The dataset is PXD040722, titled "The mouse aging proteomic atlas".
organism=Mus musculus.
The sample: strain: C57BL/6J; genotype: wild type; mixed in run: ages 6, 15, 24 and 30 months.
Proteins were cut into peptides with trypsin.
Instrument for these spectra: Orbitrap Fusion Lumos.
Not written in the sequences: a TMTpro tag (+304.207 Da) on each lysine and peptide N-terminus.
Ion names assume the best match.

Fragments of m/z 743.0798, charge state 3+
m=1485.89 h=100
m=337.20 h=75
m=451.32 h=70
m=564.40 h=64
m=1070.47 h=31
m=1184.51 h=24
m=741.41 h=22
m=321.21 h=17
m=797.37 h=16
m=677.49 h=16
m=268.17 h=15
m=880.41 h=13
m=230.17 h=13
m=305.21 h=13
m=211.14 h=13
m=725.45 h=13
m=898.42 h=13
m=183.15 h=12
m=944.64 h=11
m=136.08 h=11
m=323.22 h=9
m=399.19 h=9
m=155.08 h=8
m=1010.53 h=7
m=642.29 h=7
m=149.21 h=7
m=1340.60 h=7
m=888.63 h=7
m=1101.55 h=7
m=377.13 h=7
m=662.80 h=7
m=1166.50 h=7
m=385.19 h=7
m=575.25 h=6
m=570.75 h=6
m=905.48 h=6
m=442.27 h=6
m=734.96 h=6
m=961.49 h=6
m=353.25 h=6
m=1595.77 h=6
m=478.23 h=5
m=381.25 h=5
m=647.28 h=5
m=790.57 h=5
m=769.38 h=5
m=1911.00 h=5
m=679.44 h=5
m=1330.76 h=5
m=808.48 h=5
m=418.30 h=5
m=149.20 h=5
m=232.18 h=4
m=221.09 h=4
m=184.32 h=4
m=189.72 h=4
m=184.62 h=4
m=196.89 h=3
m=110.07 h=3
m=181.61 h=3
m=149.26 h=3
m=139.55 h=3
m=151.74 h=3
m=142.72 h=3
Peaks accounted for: H immonium 110.07; internal GPL 268.17; intact tag 305.21; internal GPLI 381.25; b4++ 399.19; b1 442.27; y1 451.32; b6++ 478.23; y2 564.40; b9++ 642.29; y3 677.49; a4 769.38; y4 790.57; b4 797.37; b5-H2O 880.41; b5 898.42; y6 944.64; b7 1070.47; b8-H2O 1166.50; b8 1184.51; b10 1340.60
Suggested sequence: HN[Ammonia-loss]EETGDNVGPLIIK
Match probability: 70%
Close rivals: anything else [30%]
Observed mass: 2226.218 Da